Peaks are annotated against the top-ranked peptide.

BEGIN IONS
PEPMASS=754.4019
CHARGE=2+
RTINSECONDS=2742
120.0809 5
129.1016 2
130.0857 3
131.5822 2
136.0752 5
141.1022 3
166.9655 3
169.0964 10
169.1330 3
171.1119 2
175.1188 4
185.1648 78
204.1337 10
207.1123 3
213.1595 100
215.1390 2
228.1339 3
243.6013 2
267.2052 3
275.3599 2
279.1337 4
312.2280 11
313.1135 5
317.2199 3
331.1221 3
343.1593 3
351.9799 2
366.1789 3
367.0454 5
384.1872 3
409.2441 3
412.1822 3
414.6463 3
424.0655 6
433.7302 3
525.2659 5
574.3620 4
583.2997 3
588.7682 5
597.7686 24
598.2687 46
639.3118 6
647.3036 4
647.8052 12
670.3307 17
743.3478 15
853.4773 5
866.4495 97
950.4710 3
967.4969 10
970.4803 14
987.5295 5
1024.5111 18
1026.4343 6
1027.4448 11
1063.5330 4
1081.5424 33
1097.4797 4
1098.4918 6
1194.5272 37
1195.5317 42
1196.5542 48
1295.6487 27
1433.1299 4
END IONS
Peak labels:
y1 +R: 175.12
y5: 583.30
y6 +S: 670.33
y8 +PV: 866.45
y8^2: 433.73
y9 +T: 967.50
y10 +G: 1024.51
y11 +G: 1081.54
y12 +D: 1196.55
y13 +V: 1295.65
b2 +LV: 213.16
b3 +V: 312.23
y9-17: 950.47
y11-18: 1063.53
y13-18^2: 639.31
b4-18: 409.24
a2: 185.16
DGGT internal: 331.12
imm(F): 120.08
Leading candidate: LVVDGGTPVSGFGFR - 99%
Theoretical neutral mass: 1506.7831 Da | Precursor error: +4.1 ppm | Share of listed intensity explained: 58% | Protein match: Putative protein MSS51 homolog, mitochondrial (MSS51, Q4VC12) | Position in protein: 75-89 | Taxon: Homo sapiens | Neutral mass: 1506.789 Da | Residues the ladder does not order: L1-V2, P8-V9, G11-F14

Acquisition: Source organism: Homo sapiens. The proteins were cleaved with trypsin. Fragmented by HCD.